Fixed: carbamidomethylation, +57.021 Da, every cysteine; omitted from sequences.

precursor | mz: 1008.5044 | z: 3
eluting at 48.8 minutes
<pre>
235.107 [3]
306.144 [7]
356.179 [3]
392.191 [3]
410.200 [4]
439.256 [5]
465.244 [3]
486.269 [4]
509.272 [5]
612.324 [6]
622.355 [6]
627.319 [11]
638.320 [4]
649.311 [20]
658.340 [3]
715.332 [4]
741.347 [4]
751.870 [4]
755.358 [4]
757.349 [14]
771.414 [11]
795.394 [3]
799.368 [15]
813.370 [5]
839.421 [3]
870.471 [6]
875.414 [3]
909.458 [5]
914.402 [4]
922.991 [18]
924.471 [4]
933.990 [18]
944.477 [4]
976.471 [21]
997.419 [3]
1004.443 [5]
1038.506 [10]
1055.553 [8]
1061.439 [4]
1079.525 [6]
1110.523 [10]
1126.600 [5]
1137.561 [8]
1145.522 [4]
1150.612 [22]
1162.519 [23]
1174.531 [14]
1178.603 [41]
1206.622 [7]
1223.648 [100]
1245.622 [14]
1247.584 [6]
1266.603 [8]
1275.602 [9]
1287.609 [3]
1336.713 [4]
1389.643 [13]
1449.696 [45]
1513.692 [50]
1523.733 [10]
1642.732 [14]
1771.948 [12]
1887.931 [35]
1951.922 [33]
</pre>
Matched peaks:
* 627.319 = y5
* 799.368 = y7
* 914.402 = y8
* 1061.439 = y9
* 1287.609 = y11
* 1513.692 = y13
* 757.349 = y13^2+
* 1642.732 = y14
* 1951.922 = y17
* 976.471 = y17^2+
* 235.107 = b2
* 306.144 = b3
* 1449.696 = y13-CH4SO
* 1887.931 = y17-CH4SO
* 944.477 = y17-CH4SO^2+
* 1137.561 = y21-H2O^2+
* 715.332 = b7-NH3
* 1055.553 = b11-NH3
* 439.256 = int PIVE
Leading candidate: YAAIAQNAGLVPIVEPEILM[Oxidation]DGDHSIDR
Confidence: 90%
Lower-ranked matches: n/a
PTMs: oxidation on M20 | Precursor error: -5.2 ppm | Explained intensity: 38% | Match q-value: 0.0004 | Order taken from the database: Y1-A2, I4-V11, P12-V14, P16-E17, G22-D23, H24-R28

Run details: The sample was taken from Polytomella sp. SAG 198.80. Recorded for this sample: strain: SAG 198.80; material: cells; medium: HAP medium with acetate (1 gC/L); time: exponential growth phase. The digestion used trypsin. Analysis was carried out on Q Exactive HF.